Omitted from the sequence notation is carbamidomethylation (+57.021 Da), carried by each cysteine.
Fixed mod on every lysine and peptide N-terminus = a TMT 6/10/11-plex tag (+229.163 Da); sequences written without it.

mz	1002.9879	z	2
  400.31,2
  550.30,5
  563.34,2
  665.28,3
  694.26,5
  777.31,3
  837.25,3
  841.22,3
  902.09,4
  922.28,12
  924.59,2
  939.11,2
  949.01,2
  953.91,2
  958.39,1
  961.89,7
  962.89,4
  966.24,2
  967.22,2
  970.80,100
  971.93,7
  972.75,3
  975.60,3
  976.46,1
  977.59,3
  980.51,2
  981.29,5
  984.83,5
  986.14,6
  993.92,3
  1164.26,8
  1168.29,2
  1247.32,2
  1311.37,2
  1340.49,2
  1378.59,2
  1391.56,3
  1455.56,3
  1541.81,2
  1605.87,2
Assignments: y3 +SSK = 550.30, y4 +D = 665.28, y6 +GD = 837.25, y9 +PTE = 1164.26, b2 +AV = 400.31, b3 +Y = 563.34, b4 +M = 694.26, b5 +M(ox) = 841.22, b10 = 1340.49, b11 +D = 1455.56, precursor-H2O++ = 993.92
Peptide call: AVYMM(ox)PTEGDDSSK
Probability correct: 98%
Could also be: none close
Elemental formula: C79[13C]8H139N17[15N]2O30S2 | Theoretical neutral mass: 2003.9586 Da | Explained intensity: 18% | Taxon: Homo sapiens | Stretches of unproven order: A1-V2, P6-E8, G9-D10, S12-K14

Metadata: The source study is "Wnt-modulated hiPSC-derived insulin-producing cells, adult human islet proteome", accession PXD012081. Sample origin: Homo sapiens. The sample: run type: fraction series; material: hiPSC-derived pancreatic endocrine cells and adult pancreatic islets (mixed in TMT pool); extract: basic pH reversed-phase peptide fraction. The digest was prepared with trypsin. MS/MS on Orbitrap Fusion, fragmentation by CID. Expect fragment mass errors of up to 0.5 m/z.